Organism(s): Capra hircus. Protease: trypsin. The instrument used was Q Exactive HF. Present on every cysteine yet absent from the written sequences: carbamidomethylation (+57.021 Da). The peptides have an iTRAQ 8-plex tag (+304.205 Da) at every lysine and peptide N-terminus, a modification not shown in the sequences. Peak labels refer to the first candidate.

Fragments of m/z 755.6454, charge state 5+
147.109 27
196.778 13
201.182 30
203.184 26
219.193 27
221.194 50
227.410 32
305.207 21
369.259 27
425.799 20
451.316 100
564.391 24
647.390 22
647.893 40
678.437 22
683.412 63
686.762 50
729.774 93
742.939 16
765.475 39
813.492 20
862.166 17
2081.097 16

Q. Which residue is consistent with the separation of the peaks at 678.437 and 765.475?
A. The gap is 87.038, which matches serine (S), residue mass 87.032.

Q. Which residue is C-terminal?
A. K = lysine.

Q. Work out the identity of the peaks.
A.
b1^2 369.26
b2^2 425.80
y1 451.32
b6^2 647.89
y3 678.44
b7^2 683.41
b10^3 686.76
b11^3 729.77
y4 765.48
b9^2 813.49

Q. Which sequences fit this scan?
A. KISELDAFLKEPALNEANLSNLK, confident, 99%

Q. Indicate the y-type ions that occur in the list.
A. y1, y3 and y4.

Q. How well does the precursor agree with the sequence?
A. The calculated m/z comes out at 755.6475, for an error of -2.8 ppm.